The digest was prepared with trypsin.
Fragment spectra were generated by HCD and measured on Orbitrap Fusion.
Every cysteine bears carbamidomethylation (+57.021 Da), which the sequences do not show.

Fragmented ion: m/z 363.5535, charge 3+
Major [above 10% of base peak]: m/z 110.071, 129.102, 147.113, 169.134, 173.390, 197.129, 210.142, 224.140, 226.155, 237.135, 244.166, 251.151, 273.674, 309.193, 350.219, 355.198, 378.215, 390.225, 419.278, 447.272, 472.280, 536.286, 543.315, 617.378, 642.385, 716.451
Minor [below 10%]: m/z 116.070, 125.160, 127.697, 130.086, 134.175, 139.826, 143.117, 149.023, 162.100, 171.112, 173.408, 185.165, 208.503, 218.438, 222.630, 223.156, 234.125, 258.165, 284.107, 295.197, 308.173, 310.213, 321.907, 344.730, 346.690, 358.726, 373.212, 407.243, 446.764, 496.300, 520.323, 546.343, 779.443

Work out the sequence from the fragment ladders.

Charge 3+ and m/z 363.5535 put the neutral mass of the precursor at 1087.639 Da.

Stepping through the y ions from the C-terminus, beginning from water plus a proton (19.018):
y1 147.113: +128.095 = K
y2 244.166: +97.053 = P
y3 373.212: +129.046 = E
y4 472.280: +99.068 = V
y5 543.315: +71.035 = A
y6 642.385: +99.070 = V
y7 779.443: +137.058 = H
Spacing between the final y ion and MH+: 309.20 = a stretch that the mass alone does not identify

b series (read from the N-terminus; start 1.007, a proton):
b2 197.129: +196.122 = perhaps P + V (order unknown)
b3 310.213: +113.084 = L/I
b4 447.272: +137.059 = H
b5 546.343: +99.071 = V
b6 617.378: +71.035 = A
b7 716.451: +99.073 = V
What is left from the last b ion to MH+ less water: 354.18 = a stretch that the mass alone does not identify

Partial sequence: <gap 196.122>LHVAVEPK. L = Leu or Ile.

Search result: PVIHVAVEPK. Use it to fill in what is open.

Gap 196.122 -> PV (196.121)
Its calculated mass is 1087.639 Da, and the precursor gives 1087.639.

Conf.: 0.99
Peak annotations: y2 = 244.166 | b4 = 447.272 | y5 = 543.315 | b6++ = 309.193 | b6 = 617.378 | Imm-H = 110.071 | y7++ = 390.225 | y6 = 642.385 | y3-H2O = 355.198 | a2 = 169.134 | y1-H2O = 129.102 | b5++ = 273.674 | int VIH = 350.219 | y2-H2O = 226.155 | a4 = 419.278 | y1 = 147.113 | b2 = 197.129 | b4++ = 224.140 | y4 = 472.280 | int HV = 237.135 | b7 = 716.451 | int IH = 251.151 | y8++ = 446.764 | b5 = 546.343 | y9++ = 496.300 | y1-NH3 = 130.086 | int VA-CO = 143.117 | y7 = 779.443 | int VA = 171.112 | b3 = 310.213 | int HVAV = 407.243 | int IH-CO = 223.156 | y3 = 373.212 | b7++ = 358.726 | int HVA = 308.173